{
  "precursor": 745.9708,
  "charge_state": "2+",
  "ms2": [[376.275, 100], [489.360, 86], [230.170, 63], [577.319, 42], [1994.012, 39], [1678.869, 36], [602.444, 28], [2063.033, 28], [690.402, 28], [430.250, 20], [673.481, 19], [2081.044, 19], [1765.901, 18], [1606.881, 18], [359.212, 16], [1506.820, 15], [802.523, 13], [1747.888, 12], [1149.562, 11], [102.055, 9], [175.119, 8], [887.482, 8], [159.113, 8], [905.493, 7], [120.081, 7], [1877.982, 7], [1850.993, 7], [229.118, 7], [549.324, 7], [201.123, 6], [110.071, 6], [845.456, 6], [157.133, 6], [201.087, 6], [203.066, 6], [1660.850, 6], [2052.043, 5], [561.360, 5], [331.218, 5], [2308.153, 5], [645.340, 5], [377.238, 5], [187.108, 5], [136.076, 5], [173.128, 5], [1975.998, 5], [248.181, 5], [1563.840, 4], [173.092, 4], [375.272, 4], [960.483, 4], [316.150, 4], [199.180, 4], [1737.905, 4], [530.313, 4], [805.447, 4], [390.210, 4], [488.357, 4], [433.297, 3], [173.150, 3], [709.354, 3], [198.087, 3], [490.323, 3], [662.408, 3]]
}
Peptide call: (+229.16)-FLAVGVLEGK(+229.16)
Est. probability: 0.60
Also possible: (+229.16)-K(+229.16)M(+15.99)PVAGGK(+229.16) (0.05)
Another sequence also explains some of the peaks.
Measured neutral mass: 1489.927 Da
Peak assignments, taking the likeliest candidate: [(376.275, "y1"), (433.297, "y2"), (377.238, "b1"), (490.323, "b2"), (561.360, "b3"), (102.055, "imm. E"), (120.081, "imm. F"), (230.170, "whole tag")]

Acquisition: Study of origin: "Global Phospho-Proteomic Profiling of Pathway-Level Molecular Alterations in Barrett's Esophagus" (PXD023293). Source species: Homo sapiens. Sample details: material: esophageal biopsy; multiplexed: Barrett's esophagus, paired adjacent normal and non-Barrett's control biopsies. Digested with trypsin. Instrument: Q Exactive HF-X. Multiply charged fragments may be listed at their singly charged m/z, since the data were charge-deconvoluted.